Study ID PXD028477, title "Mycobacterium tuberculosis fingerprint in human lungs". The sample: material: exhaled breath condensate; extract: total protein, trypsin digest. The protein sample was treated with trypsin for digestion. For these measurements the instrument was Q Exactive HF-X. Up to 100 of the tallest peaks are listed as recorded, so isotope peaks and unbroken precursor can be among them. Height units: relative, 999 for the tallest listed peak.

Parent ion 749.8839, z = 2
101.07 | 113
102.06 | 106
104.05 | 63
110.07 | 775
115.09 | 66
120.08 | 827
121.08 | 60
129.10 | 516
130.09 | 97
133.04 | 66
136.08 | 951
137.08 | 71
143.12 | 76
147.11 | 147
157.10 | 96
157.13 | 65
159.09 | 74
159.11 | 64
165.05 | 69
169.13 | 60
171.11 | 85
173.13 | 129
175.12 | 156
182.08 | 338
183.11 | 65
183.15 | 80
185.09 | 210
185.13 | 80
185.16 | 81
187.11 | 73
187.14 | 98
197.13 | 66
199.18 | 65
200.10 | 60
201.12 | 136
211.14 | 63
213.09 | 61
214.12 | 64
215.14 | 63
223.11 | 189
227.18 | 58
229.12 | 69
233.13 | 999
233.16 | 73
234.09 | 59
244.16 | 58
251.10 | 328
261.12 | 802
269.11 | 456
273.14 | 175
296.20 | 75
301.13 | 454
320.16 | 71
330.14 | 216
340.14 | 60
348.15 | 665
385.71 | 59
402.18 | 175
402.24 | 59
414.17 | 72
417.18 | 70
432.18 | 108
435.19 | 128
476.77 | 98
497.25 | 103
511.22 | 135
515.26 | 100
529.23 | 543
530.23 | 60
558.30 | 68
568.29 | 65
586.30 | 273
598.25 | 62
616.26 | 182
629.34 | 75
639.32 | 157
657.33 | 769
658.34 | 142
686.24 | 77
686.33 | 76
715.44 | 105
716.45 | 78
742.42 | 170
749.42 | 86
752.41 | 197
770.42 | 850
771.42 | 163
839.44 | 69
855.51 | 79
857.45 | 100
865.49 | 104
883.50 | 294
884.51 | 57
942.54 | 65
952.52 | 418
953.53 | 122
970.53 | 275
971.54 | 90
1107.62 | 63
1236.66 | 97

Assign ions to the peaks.
182.08 (y1); 269.11 (y2); 432.18 (y3); 529.23 (y4); 616.26 (y5); 301.13 (b2); 402.18 (b3); 515.26 (b4); 586.30 (b5); 657.33 (b6); 770.42 (b7); 385.71 (b7^2); 883.50 (b8); 970.53 (b9); 251.10 (y2-H2O); 414.17 (y3-H2O); 511.22 (y4-H2O); 598.25 (y5-H2O); 497.25 (b4-H2O); 568.29 (b5-H2O); 639.32 (b6-H2O); 752.41 (b7-H2O); 865.49 (b8-H2O); 952.52 (b9-H2O); 476.77 (b9-H2O^2); 273.14 (a2); 558.30 (a5); 629.34 (a6); 742.42 (a7); 855.51 (a8); 942.54 (a9); 157.10 (internal SP-CO); 157.13 (internal IA-CO); 173.13 (internal LS-CO); 183.11 (internal LS-H2O); 185.09 (internal SP); 185.13 (internal IA); 187.14 (internal TI-CO); 197.13 (internal TI-H2O); 199.18 (internal LL-CO); 201.12 (internal LS); 215.14 (internal TI); 227.18 (internal LL); 233.13 (internal PY-CO); 261.12 (internal PY); 330.14 (internal SPY-H2O); 348.15 (internal SPY); 435.19 (internal SPYS); 110.07 (imm(H)); 136.08 (imm(Y)); 137.08 (imm(Y) M+1); 530.23 (y4 M+1); 658.34 (b6 M+1); 771.42 (b7 M+1); 884.51 (b8 M+1); 953.53 (b9-H2O M+1); 971.54 (b9 M+1)

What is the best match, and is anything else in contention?
HYTIAALLSPYSY, probability 99%

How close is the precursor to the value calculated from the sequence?
The error is +1.9 ppm, given a calculated m/z of 749.8825.

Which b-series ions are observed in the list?
b2, b3, b4, b5, b6, b7, b8 and b9.

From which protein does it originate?
Transthyretin (TTR, O46375, Bos taurus), residues 124 to 136.